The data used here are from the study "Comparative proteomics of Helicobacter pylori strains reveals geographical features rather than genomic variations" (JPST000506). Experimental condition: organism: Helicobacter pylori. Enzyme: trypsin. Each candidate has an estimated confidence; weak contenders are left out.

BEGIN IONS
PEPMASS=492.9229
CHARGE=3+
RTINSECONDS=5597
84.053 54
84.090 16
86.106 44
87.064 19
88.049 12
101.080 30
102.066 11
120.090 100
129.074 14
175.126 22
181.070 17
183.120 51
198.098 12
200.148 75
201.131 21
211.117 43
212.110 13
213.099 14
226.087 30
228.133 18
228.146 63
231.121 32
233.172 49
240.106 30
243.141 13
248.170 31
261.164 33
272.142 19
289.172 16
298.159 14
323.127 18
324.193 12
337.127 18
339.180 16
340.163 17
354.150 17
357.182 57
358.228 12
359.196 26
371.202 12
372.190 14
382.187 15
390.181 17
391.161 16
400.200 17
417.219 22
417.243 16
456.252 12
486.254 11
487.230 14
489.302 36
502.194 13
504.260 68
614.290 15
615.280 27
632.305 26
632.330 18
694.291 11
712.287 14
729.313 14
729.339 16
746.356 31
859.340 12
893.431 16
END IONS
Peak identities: b2 = 228.133, y2-NH3 = 272.142, b3 = 357.182, QFN internal = 390.181, y3-NH3 = 400.200, y3 = 417.219, b4 = 456.252, y4-H2O = 486.254, precursor-NH3+++ = 487.230, y4 = 504.260, y5-H2O = 614.290, y5-NH3 = 615.280, y5 = 632.305, y6-NH3 = 729.339, y6 = 746.356, y7 = 893.431
Peptide call: NLEVQFNQSQNR
How sure: 0.99
PTMs: none | Formula: C61H97N21O22 | Error: +23.8 ppm | Share of listed intensity explained: 24% | Order taken from the database: N1-L2, Q10-R12